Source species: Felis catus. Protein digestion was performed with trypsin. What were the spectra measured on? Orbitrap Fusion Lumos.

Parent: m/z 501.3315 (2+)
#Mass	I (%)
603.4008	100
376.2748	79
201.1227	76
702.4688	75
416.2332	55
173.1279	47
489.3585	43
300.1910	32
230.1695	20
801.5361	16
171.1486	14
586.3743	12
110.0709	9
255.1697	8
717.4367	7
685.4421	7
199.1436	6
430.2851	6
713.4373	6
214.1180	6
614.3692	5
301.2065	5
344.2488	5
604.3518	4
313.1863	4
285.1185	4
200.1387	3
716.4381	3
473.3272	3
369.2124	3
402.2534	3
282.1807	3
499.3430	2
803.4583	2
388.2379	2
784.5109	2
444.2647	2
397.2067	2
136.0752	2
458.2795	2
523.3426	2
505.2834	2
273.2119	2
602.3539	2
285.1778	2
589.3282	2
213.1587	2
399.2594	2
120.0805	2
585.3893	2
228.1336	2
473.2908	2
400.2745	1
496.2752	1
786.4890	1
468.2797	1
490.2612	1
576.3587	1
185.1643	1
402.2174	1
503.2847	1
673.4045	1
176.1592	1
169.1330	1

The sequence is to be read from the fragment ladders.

In neutral form, the 2+ precursor at m/z 501.3315 has a mass of 1000.648 Da.

y ions, from the C-terminus, starting at water plus a proton (19.018):
y1 376.2748: +357.2570 = K(+229.16)
y2 489.3585: +113.0837 = L/I
y3 603.4008: +114.0423 = N
y4 702.4688: +99.0680 = V
y5 801.5361: +99.0673 = V
Final y -> MH+: 200.12 = a gap that could be L/I + S, or T + V

b series | from N-terminus | start H+ (1.007):
b2 201.1227: +200.1154 = a gap that could be L/I + S, or T + V
b3 300.1910: +99.0683 = V
b4 399.2594: +99.0684 = V
Delta (MH+ - H2O - last b): 584.39 = a gap (residues unknown)

From these steps alone: <200.1154>VVNLK(tmt). Read L as L or I.

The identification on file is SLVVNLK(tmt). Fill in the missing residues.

200.1154: SL, 200.116 by calculation
Its calculated mass is 1000.648 Da, and the precursor gives 1000.648.

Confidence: 0.98
Explained peaks: int. VV-CO 171.1486; a2 173.1279; int. LV-CO 185.1643; int. VV 199.1436; int. NL-CO 200.1387; b2 201.1227; int. LV 213.1587; int. VN 214.1180; int. NL 228.1336; cleaved tag 230.1695; b3-H2O 282.1807; b3 300.1910; int. VVN 313.1863; y1 376.2748; b4 399.2594; y2 489.3585; b5-NH3 496.2752; y3-H2O 585.3893; y3-NH3 586.3743; y3 603.4008; y4-NH3 685.4421; y4 702.4688; y5-NH3 784.5109; y5 801.5361